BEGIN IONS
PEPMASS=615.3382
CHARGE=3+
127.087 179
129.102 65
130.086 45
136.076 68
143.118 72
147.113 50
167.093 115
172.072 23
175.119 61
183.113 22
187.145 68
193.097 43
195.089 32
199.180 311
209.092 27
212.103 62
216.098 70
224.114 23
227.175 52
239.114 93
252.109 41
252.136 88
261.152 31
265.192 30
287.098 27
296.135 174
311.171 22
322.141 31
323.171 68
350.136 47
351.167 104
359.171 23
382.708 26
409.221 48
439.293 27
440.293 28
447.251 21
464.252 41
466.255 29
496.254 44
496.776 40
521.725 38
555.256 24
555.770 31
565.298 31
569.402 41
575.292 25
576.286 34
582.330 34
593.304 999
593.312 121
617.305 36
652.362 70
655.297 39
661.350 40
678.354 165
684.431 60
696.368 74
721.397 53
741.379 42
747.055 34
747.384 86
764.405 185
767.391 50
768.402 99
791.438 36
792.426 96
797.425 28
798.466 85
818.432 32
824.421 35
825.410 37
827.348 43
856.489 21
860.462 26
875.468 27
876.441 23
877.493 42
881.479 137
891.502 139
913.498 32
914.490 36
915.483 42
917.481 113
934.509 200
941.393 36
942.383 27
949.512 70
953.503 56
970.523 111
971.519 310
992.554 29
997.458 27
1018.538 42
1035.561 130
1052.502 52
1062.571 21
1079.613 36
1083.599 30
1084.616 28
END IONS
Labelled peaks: 175.119 [y1+ +R] | 496.254 [y4+ +TYG] | 593.304 [y5+ +P] | 764.405 [y6+ +K[Carbamyl]] | 382.708 [y6++] | 877.493 [y7+ +I] | 934.509 [y8+ +G] | 1035.561 [y9+ +T] | 582.330 [b6+] | 696.368 [b7+ +N] | 575.292 [y5-H2O+] | 576.286 [y5-NH3+] | 747.384 [y6-NH3+] | 860.462 [y7-NH3+] | 917.481 [y8-NH3+] | 1018.538 [y9-NH3+] | 209.092 [b2-NH3+] | 351.167 [b4-NH3+] | 464.252 [b5-NH3+] | 565.298 [b6-NH3+] | 678.354 [b7-H2O+] | 791.438 [b8-H2O+] | 792.426 [b8-NH3+] | 949.512 [b10-H2O+] | 322.141 [int. TYG] | 136.076 [imm. Y]
Sequences that fit:
- QPAALTNLTGIK[Carbamyl]PTYGR | good
Formula: C81H134N24O25; Theoretical neutral mass: 1842.9952 Da; Precursor error: -1.3 ppm; Bond coverage: 9 of 16; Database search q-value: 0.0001; From protein: Glutamyl-tRNA(Gln) amidotransferase subunit A (gatA, Q9HVT8); Protein positions: 179-195; Organism: Pseudomonas aeruginosa; Order not fixed by the main ion series: Q1-T6, T14-G16

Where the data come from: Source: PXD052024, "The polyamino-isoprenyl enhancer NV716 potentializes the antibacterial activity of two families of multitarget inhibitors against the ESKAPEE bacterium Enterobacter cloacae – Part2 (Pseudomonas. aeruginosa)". Taxon: Pseudomonas aeruginosa BWHPSA046. Lysate (1 mg/mL) incubated with CyC32yne 200 µM or DMSO overnight; click reaction with desthiobiotin-PEG3-azide; acetone precipitation; streptavidin enrichment; in-gel trypsin digestion; nanoLC-MS/MS on Q Exactive Plus (HCD). Sample details: strain: PAO1; material: total cell lysate; extract: streptavidin enrichment of desthiobiotin-clicked proteins. Protease: trypsin. Spectra from Q Exactive Plus. The software merged each recognised isotope cluster into one peak at charge 1.